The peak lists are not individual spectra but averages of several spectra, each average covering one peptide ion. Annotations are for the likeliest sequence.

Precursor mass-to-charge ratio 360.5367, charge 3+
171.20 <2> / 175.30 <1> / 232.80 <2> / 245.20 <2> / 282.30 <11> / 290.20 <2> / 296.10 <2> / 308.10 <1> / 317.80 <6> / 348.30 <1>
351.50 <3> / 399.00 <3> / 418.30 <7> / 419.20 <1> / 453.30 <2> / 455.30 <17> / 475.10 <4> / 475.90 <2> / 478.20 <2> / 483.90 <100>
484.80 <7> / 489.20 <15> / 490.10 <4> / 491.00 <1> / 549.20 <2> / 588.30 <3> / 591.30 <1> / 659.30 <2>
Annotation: 290.20 = y2, 418.30 = y3, 489.20 = y4, 588.30 = y5, 659.30 = y6, 399.00 = y7²⁺, 455.30 = y8²⁺, 483.90 = y9²⁺, 296.10 = b6²⁺, 419.20 = y3 13C, 490.10 = y4 13C
Call: IGLHAVAQDR
ID confidence: 0.99
Also possible: none found
Mods: none; Chemical formula: C46H78N16O14; Taxon: Escherichia coli; Order not shown by the fragments: D9-R10

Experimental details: The sample is from Escherichia coli. Fragment ions were generated by CID. Fragment tolerance: 0.5 m/z.